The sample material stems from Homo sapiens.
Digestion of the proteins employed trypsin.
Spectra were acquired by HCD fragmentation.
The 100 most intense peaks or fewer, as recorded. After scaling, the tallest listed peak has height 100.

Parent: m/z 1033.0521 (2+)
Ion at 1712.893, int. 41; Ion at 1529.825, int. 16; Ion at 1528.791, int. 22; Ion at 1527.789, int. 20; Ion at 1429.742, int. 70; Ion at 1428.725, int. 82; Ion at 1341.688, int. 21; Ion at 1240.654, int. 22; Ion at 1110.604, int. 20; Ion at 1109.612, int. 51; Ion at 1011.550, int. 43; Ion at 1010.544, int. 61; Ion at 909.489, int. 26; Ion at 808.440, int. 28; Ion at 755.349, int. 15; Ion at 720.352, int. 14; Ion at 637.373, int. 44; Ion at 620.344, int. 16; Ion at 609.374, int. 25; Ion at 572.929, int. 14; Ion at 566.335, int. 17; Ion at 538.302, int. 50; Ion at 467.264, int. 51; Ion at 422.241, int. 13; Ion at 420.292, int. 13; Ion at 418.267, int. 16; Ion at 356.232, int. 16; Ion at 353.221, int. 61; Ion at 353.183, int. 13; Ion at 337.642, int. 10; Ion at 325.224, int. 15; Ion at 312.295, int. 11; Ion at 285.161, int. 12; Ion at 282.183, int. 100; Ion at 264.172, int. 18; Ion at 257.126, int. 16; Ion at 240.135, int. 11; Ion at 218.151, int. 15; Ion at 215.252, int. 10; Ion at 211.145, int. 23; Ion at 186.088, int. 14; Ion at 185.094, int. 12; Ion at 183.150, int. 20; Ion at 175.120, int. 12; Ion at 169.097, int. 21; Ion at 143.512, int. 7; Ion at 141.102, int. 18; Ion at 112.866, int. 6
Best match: APLAGQVSTMVTTSTTTTVAK (99%)
Monoisotopic mass: 2064.0773 Da
Mass error: +6.0 ppm
Matched intensity: 76%
Backbone bonds with an ion: 13 of 20
Species: Homo sapiens
Peak identities:
141.102,a2
169.097,b2
183.150,int(PL-CO)
186.088,int(GQ)
211.145,int(PL)
218.151,y2
257.126,int(AGQ)
264.172,b3-H2O
282.183,b3
325.224,a4
353.221,b4
418.267,y4
467.264,int(PLAGQ)
538.302,b6
566.335,int(PLAGQV)
609.374,a7
620.344,b7-NH3
637.373,b7
808.440,y8
909.489,y9
1010.544,y10
1011.550,y10 13C
1109.612,y11
1240.654,y12
1341.688,y13
1428.725,y14
1527.789,y15
1528.791,b16-H2O
1712.893,y17